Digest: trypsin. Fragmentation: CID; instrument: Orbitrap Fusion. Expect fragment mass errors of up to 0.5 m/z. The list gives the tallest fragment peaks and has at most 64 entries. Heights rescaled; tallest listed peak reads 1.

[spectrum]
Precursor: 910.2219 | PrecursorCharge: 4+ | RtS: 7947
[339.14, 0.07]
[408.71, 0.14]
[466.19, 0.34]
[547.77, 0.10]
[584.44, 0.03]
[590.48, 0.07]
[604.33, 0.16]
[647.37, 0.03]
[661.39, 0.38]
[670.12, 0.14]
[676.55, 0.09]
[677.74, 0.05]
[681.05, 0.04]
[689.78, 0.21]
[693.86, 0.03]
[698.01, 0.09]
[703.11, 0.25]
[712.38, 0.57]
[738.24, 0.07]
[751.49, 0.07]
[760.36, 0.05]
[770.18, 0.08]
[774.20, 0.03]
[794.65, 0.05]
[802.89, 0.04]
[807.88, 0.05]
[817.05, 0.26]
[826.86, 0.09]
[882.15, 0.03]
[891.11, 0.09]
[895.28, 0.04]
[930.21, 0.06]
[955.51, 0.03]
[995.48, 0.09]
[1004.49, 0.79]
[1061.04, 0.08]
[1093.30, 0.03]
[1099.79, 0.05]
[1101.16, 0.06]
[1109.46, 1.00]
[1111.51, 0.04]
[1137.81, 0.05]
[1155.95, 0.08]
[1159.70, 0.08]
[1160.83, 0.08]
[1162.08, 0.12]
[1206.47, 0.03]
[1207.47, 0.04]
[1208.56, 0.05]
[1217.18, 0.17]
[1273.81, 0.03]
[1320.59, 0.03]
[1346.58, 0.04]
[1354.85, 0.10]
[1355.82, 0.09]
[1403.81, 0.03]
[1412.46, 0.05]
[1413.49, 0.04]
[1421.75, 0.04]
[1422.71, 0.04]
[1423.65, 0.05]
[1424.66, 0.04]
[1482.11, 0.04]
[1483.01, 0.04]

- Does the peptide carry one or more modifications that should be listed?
  Yes. Modification entry: a TMT 6/10/11-plex tag on the N-terminus, a TMT 6/10/11-plex tag on K1, carbamidomethylation on C19 and a TMT 6/10/11-plex tag on K23.

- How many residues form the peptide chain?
  26 residues long.

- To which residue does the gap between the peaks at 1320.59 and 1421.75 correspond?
  With a residue mass of 101.05, threonine (T) matches the gap of 101.16.

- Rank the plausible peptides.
  (+229.16)-K(+229.16)LDDYLNTPLPEEIDANTC(+57.02)GEDK(+229.16)GSR
Confidence: secure

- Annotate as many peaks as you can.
  y4 (676.55), y11 (1423.65), y11 2+ (712.38), y13 2+ (826.86), y14 2+ (891.11), y15 2+ (955.51), y18 2+ (1109.46), y19 2+ (1159.70), y22 2+ (1354.85), y23 2+ (1412.46), b3 2+ (408.71), b4 2+ (466.19), b5 2+ (547.77), b6 2+ (604.33), b7 (1320.59), b8 (1421.75), y4 13C (677.74), b8 13C (1422.71), y11 13C (1424.66)